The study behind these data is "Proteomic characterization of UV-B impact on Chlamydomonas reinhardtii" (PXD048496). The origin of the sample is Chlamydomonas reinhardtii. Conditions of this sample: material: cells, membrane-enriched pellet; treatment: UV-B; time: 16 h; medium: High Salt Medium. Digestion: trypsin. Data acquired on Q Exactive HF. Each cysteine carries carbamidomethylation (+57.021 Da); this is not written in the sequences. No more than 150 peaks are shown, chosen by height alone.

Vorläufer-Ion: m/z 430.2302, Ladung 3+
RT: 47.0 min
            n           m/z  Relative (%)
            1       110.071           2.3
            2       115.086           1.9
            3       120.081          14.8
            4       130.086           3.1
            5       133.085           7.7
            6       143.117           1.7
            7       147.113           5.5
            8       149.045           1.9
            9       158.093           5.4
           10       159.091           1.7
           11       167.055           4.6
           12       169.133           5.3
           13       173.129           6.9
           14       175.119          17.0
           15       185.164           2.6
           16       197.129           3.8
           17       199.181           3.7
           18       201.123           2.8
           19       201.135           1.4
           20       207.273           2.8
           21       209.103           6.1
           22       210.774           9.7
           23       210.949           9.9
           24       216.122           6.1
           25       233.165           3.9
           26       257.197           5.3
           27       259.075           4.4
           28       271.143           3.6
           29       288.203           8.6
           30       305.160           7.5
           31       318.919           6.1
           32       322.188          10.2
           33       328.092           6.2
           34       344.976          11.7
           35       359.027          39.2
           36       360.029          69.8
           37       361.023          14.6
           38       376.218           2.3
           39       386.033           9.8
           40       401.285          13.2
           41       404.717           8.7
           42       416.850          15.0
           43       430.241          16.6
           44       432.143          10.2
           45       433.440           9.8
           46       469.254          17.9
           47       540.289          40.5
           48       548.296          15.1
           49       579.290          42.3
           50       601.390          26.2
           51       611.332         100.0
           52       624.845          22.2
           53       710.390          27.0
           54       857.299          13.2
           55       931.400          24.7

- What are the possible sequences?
  AHQELVAAFFR
Conf.: 0.99

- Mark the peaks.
  175.119 -> y1, 322.188 -> y2, 469.254 -> y3, 540.289 -> y4, 611.332 -> y5, 710.390 -> y6, 209.103 -> b2, 579.290 -> b5, 158.093 -> y1-NH3, 305.160 -> y2-NH3, 110.071 -> immonium H, 120.081 -> immonium F